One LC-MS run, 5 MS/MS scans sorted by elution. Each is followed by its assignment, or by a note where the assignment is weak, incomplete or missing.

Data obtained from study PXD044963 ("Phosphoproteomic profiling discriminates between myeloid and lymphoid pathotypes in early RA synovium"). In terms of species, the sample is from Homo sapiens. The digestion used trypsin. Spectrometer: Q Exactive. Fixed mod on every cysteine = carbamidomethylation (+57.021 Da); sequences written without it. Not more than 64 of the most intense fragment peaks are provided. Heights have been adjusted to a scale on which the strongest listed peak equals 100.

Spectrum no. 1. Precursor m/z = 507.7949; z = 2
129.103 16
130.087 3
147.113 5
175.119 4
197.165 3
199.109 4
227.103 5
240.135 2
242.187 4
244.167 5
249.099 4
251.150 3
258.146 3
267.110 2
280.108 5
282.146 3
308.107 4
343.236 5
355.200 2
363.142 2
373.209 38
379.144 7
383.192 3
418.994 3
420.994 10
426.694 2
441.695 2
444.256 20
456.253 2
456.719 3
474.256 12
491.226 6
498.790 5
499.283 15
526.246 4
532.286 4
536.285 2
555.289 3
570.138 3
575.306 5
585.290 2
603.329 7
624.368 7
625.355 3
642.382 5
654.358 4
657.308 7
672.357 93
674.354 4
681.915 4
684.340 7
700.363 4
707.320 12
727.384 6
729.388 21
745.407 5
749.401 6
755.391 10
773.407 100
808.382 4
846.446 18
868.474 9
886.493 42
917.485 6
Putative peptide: KLTPTTPEK
Conf.: 0.99
Calculated mass: 1013.5757 Da; Precursor mass error: -0.5 ppm; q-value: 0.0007; Source protein: Proteoglycan 4 (PRG4, Q92954); Position in protein: 623-631; Precursor neutral mass: 1013.575 Da
What each peak is: {"y7": 773.41, "y6": 672.36, "y8": 886.49, "y3": 373.21, "y1-H2O": 129.10, "parent-NH3^2+": 499.28, "y4": 474.26, "y7-H2O": 755.39, "b8": 868.47, "b6-H2O": 624.37, "y5": 575.31, "internal PE": 227.10, "b3": 343.24, "y1": 147.11, "b6": 642.38, "parent-H2O^2+": 498.79, "b2": 242.19, "internal TP": 199.11, "y1-NH3": 130.09, "y2-H2O": 258.15, "b6-NH3": 625.36, "y3-H2O": 355.20, "y4-H2O": 456.25}

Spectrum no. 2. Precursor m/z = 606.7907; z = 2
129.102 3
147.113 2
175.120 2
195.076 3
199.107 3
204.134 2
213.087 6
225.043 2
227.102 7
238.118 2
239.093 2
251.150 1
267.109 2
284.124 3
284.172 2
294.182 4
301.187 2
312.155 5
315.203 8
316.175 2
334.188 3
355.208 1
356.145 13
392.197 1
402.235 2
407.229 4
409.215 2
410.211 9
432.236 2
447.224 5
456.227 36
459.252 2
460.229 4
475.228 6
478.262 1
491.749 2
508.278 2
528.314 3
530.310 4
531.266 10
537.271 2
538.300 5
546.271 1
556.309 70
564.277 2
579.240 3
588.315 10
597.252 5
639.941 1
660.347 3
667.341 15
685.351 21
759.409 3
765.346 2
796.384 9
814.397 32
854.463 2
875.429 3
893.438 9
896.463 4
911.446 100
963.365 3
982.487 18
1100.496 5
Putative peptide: ETAPEEPGSPAK
Conf.: 0.99
Calculated mass: 1211.5670 Da; Precursor mass error: -0.1 ppm; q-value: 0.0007; Source protein: Beta-adducin (ADD2, P35612); Position in protein: 584-595; Precursor neutral mass: 1211.567 Da
What each peak is: {"y9": 911.45, "y6": 556.31, "y9^2+": 456.23, "y8": 814.40, "y7": 685.35, "y10": 982.49, "y7-H2O": 667.34, "internal PEE": 356.15, "y8-H2O": 796.38, "y9-H2O": 893.44, "y3": 315.20, "internal PE": 227.10, "b2-H2O": 213.09, "y6-H2O": 538.30, "internal PEEPGS": 597.25, "y9-H2O^2+": 447.22, "b3-H2O": 284.12, "y1-H2O": 129.10, "internal PE-CO": 199.11, "y5": 459.25, "y1": 147.11, "y10^2+": 491.75, "y4": 402.24}

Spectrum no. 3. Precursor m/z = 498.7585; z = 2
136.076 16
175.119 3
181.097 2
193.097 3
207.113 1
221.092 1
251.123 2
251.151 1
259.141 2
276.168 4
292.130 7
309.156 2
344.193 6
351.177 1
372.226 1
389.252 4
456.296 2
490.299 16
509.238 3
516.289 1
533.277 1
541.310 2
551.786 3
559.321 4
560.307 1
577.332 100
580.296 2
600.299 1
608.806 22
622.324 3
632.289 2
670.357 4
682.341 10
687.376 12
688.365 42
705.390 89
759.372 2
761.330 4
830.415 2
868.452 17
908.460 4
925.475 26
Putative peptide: AGYQSTLTR
Conf.: 0.99
Calculated mass: 995.5036 Da; Precursor mass error: -1.2 ppm; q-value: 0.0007; Source protein: Fibrillin-1 (FBN1, P35555); Position in protein: 517-525; Precursor neutral mass: 995.502 Da
What each peak is: {"y5": 577.33, "y6": 705.39, "y6-NH3": 688.37, "y8": 925.48, "y7": 868.45, "y4": 490.30, "imm Y": 136.08, "y6-H2O": 687.38, "b3": 292.13, "y6-H2O^2+": 344.19, "y3": 389.25, "y5-H2O": 559.32, "y2": 276.17, "internal GY-CO": 193.10, "y1": 175.12, "y2-NH3": 259.14, "internal GY": 221.09, "y3-NH3": 372.23, "y5-NH3": 560.31}

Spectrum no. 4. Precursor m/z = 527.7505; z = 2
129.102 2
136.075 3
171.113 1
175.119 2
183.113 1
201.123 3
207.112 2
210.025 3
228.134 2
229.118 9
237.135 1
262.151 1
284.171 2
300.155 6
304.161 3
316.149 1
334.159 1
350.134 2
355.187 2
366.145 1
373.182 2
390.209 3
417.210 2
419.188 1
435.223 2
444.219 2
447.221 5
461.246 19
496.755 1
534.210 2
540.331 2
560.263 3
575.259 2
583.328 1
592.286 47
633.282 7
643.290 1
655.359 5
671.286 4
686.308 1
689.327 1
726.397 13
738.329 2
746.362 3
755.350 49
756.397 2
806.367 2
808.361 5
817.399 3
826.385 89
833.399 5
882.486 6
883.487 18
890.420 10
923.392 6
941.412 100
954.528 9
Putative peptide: IDAYMAQSR
Conf.: 0.99
Calculated mass: 1053.4913 Da; Precursor mass error: -4.6 ppm; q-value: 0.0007; Source protein: Band 3 anion transport protein (SLC4A1, P02730); Position in protein: 296-304; Precursor neutral mass: 1053.486 Da
What each peak is: {"y8": 941.41, "y7": 826.39, "y6": 755.35, "y5": 592.29, "y4": 461.25, "b2": 229.12, "b3": 300.16, "a2": 201.12, "y3": 390.21, "imm Y": 136.08, "y5-NH3": 575.26, "internal DAY": 350.13, "y6-NH3": 738.33, "y1": 175.12, "y4-NH3": 444.22, "y3-NH3": 373.18, "y2": 262.15, "internal AYM": 366.15}

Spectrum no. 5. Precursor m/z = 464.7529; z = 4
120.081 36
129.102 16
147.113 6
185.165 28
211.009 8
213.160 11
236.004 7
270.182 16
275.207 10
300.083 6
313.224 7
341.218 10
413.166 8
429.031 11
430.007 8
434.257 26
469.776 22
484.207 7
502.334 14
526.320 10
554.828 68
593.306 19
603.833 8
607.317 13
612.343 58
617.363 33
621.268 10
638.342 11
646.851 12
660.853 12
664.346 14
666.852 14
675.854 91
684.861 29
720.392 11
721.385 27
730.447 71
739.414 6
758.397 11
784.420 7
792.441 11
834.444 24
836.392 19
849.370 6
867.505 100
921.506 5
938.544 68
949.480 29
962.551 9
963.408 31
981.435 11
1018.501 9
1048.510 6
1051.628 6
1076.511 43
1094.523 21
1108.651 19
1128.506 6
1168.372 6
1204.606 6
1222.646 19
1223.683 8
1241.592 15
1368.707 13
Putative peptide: QIVLTQSPAIMSASPGQK
Conf.: 0.75
Precursor neutral mass: 1854.982 Da
What each peak is: {"b8": 867.51, "b9": 938.54, "y1-H2O": 129.10, "y15^2+": 758.40, "b3": 341.22, "a3": 313.22, "y1": 147.11, "b10": 1051.63, "b9-NH3": 921.51}